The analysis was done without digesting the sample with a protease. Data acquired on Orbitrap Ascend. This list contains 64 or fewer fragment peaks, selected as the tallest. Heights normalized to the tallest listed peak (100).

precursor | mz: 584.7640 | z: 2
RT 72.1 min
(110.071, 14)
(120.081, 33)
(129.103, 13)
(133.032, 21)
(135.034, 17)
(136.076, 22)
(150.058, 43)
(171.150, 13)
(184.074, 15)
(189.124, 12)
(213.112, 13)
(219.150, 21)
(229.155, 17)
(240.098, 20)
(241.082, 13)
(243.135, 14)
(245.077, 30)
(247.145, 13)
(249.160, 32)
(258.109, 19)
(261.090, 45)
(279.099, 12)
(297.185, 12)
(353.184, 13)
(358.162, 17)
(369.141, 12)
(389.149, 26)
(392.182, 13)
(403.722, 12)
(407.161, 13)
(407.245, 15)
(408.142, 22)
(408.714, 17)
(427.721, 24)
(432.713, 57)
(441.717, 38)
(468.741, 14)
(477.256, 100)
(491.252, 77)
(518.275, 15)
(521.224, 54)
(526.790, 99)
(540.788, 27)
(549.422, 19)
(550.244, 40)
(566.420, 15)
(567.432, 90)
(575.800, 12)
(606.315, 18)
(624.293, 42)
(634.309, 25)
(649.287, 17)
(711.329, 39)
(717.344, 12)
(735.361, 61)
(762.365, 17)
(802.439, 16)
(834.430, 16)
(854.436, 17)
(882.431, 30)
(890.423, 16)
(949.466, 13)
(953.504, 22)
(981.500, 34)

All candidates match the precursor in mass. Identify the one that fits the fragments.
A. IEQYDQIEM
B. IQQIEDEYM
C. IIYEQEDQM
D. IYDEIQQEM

D
b and y ions matched in the spectrum: 6 for A, 1 for B, 1 for C and 8 for D.

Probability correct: 99%
Labelled peaks: 150.058 is y1; 279.099 is y2; 407.161 is y3; 392.182 is b3; 521.224 is b4; 634.309 is b5; 762.365 is b6; 890.423 is b7; 261.090 is y2-H2O; 389.149 is y3-H2O; 249.160 is a2; 606.315 is a5; 136.076 is imm. Y
Another precursor seems to contribute: RMFDGKFVVA [z=2] - 189.124 is y2; 550.244 is b4; 735.361 is b6; 882.431 is b7; 981.500 is b8